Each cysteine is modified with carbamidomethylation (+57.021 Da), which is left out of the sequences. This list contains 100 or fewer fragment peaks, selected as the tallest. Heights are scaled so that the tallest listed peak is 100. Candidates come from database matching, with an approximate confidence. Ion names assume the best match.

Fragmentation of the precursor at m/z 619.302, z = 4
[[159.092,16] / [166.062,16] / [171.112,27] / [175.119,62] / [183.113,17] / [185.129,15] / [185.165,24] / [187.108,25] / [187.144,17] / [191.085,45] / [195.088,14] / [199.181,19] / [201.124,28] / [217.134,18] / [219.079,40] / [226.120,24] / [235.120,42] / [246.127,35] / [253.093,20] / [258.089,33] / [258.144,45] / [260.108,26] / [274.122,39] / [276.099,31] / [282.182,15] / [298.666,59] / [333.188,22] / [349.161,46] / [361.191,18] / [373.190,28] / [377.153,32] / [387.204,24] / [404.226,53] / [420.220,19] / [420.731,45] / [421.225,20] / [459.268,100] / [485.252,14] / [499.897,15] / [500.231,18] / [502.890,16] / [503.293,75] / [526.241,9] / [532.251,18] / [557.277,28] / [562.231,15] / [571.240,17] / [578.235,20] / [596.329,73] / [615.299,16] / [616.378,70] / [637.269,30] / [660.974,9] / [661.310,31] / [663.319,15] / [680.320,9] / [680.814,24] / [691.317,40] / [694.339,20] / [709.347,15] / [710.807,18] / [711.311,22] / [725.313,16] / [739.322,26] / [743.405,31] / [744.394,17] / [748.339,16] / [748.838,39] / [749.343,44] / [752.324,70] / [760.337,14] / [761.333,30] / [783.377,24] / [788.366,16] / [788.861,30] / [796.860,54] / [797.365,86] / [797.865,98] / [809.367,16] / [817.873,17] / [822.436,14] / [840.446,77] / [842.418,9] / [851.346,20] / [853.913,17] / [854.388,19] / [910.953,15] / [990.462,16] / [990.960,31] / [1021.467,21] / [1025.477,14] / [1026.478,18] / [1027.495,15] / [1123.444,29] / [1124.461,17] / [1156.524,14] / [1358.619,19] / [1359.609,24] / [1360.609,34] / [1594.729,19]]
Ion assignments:
mz,ion
175.119,y1
459.268,y4
596.329,y5
298.666,y5++
743.405,y6
840.446,y7
420.731,y7++
485.252,y12+++
377.153,b4
578.235,b7
691.317,b8
851.346,b9
1021.467,b11
637.269,b13++
710.807,b14++
761.333,b15++
817.873,b16++
571.240,b12-NH3++
752.324,b15-H2O++
809.367,b16-NH3++
349.161,a4
663.319,a8
258.144,internal-SGI
373.190,internal-ICV
711.311,b14++ isotope
Hits:
1) [Gln->pyro-Glu]-QAGHGSGICVAHDFTLPFHGNLR 0.99
PTMs: cyclisation to pyroglutamate on the N-terminus | Cleavages seen: 13 of 22 | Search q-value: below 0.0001 | Order taken from the database: Q1-H4, G5-G7, V10-A11, H12-D13, G20-L22
Likely co-fragmented peptide: DTEHEIEADTVLVATGR/3 at m/z 619.30, with y3 333.188, y4 404.226, y5 503.293, y6 616.378, b6 725.313

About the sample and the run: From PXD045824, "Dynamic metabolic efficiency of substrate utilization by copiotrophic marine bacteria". Species in the dataset: Alteromonas macleodii and Ruegeria pomeroyi DSS-3. The sample: strain: DSS-3; material: cells; medium: acetate. Digestion of the proteins employed trypsin. The instrument was Orbitrap Fusion.